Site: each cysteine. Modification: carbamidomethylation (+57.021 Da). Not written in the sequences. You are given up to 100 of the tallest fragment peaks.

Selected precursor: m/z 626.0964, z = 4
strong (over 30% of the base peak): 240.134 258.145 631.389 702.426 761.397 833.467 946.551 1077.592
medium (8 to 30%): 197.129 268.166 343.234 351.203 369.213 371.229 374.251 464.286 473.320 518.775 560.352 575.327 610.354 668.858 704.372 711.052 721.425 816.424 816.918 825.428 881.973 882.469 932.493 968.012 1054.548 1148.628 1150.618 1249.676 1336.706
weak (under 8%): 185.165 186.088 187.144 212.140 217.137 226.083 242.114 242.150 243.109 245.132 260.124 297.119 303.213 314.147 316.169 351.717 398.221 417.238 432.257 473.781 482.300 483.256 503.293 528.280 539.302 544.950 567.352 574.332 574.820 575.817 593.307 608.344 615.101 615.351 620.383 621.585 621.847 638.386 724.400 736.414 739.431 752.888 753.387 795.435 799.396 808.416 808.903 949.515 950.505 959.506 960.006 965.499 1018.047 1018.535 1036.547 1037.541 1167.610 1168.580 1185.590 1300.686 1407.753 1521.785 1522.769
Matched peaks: y2 303.213, y3 374.251, y4 473.320, y5 560.352, y6 631.389, y7 702.426, y7++ 351.717, y8 833.467, y8++ 417.238, y9 946.551, y9++ 473.781, y10 1077.592, y10++ 539.302, y11 1148.628, y11++ 574.820, y12 1249.676, y13 1336.706, y13++ 668.858, y14 1407.753, y14++ 704.372, y15 1521.785, y15++ 761.397, y16++ 825.428, y17++ 881.973, y18++ 932.493, y19++ 968.012, y21+++ 711.052, b3 258.145, b4 371.229, b6 567.352, b7 638.386, b8 739.431, y15-NH3++ 752.888, y16-NH3++ 816.918, y19-NH3++ 959.506, b3-H2O 240.134, b7-H2O 620.383, b8-H2O 721.425, a4 343.234, int(NA) 186.088, int(PV) 197.129, int(ML-CO) 217.137, int(AST-H2O) 242.114, int(IQ) 242.150, int(QN) 243.109, int(ML) 245.132, int(AST) 260.124, int(PVA) 268.166, int(QNA) 314.147, int(AML) 316.169, int(PVAT) 369.213, int(PVATI) 482.300, int(PVATIQ) 610.354, y11++ M+1 575.327, y15-NH3++ M+1 753.387, y17++ M+1 882.469, y19-NH3++ M+1 960.006
Likeliest peptide: GTVLPVATIQNASTAMLMAASVARK
Certainty: near certain
Other contenders: -
Modified residues: none | Error: +2.4 ppm | Observed mass: 2500.356 Da

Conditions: The biological source of the sample is Homo sapiens. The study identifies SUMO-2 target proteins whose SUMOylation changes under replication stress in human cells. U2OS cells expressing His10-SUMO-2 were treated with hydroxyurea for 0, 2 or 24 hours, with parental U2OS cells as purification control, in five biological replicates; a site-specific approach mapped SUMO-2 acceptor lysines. Sample conditions: strain: U2OS; treatment: hydroxyurea; time: 24 h; extract: His10-SUMO-2 conjugate purification (denaturing). Proteins were subjected to digestion with trypsin. Method used for fragmentation: HCD.